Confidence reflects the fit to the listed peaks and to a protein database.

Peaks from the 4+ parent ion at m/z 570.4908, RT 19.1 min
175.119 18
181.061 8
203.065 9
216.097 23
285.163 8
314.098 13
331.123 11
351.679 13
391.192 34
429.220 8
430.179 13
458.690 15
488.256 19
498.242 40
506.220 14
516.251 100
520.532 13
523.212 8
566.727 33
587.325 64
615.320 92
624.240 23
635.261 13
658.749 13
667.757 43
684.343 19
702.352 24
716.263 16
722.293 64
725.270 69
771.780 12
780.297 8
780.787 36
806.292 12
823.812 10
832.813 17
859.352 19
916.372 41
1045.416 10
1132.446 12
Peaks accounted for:
516.251  b5
615.320  b6
725.270  y13^2
587.325  a6
722.293  y6
667.757  y12^2
916.372  y8
498.242  b5-18
780.787  y14-17^2
391.192  y3
566.727  y10^2
702.352  b7
624.240  y11^2
216.097  int. SQ
684.343  b7-18
859.352  y7
488.256  a5
175.119  y1
832.813  y15^2
716.263  y13-18^2
458.690  y8^2
506.220  y4
430.179  y7^2
635.261  y5
658.749  y12-18^2
351.679  b7^2
1132.446  y10
331.123  int. SQD
1045.416  y9
823.812  y15-18^2
203.065  int. DS
429.220  b4
523.212  y9^2
780.297  y14-18^2
285.163  b2
Rank 1: RQGSSVSQDSDSEGHSEDSER
Assignment confidence: 99%
Lower-ranked matches: none in contention
Calculated mass: 2277.9330 Da | Precursor error: +0.5 ppm | Bond coverage: 17 of 20 | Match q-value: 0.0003 | Species: Homo sapiens | Observed mass: 2277.934 Da | Residues the ladder does not order: R1-Q2, G3-S4, S19-E20

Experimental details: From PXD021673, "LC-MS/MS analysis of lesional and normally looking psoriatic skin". The biological source of the sample is Homo sapiens. Sample conditions: material: healthy skin; clinical group: healthy volunteer. Protease used: trypsin. Run on Q Exactive, fragmented with HCD.